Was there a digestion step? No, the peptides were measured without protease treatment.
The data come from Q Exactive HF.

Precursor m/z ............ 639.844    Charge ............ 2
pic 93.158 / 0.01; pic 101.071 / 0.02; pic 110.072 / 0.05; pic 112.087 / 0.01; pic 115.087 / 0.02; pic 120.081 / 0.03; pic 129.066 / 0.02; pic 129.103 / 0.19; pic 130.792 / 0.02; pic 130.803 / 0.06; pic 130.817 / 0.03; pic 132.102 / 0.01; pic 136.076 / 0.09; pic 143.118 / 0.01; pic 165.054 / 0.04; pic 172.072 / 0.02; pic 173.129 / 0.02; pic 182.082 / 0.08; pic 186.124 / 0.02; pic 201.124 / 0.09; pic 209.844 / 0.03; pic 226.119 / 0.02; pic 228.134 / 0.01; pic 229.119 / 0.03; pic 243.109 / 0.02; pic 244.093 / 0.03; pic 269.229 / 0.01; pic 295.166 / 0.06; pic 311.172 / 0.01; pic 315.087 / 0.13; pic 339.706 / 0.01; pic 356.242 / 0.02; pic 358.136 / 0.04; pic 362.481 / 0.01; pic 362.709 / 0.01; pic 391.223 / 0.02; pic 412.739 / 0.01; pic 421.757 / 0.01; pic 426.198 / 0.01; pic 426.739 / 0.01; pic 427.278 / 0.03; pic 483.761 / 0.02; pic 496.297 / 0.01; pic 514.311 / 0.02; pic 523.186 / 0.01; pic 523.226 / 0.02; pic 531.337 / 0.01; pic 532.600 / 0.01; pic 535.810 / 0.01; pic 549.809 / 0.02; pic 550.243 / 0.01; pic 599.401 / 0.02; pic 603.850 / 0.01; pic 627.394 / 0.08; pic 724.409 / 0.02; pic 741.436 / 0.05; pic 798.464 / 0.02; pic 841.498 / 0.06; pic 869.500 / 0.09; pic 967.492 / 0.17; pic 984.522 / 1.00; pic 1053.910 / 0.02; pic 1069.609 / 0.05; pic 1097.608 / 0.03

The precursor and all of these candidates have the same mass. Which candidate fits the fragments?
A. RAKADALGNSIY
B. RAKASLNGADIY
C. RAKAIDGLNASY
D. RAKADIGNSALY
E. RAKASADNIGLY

B, RAKASLNGADIY.

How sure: near certain
What each peak is:
internal GA-CO	101.071
Imm-R-NH3	112.087
internal GA	129.066
Imm-Y	136.076
internal NG	172.072
internal SL-CO	173.129
y1	182.082
internal SL	201.124
internal LN	228.134
internal DI	229.119
internal NGA	243.109
internal GAD	244.093
y2	295.166
b3	356.242
internal NGAD	358.136
b7-NH3 2+	362.709
b8-NH3 2+	391.223
b9-NH3 2+	426.739
b4	427.278
b10-H2O 2+	483.761
b5-H2O	496.297
b5	514.311
a6	599.401
b6	627.394
b7-NH3	724.409
b7	741.436
b8	798.464
a9	841.498
b9	869.500
b10-NH3	967.492
b10	984.522
a11	1069.609
b11	1097.608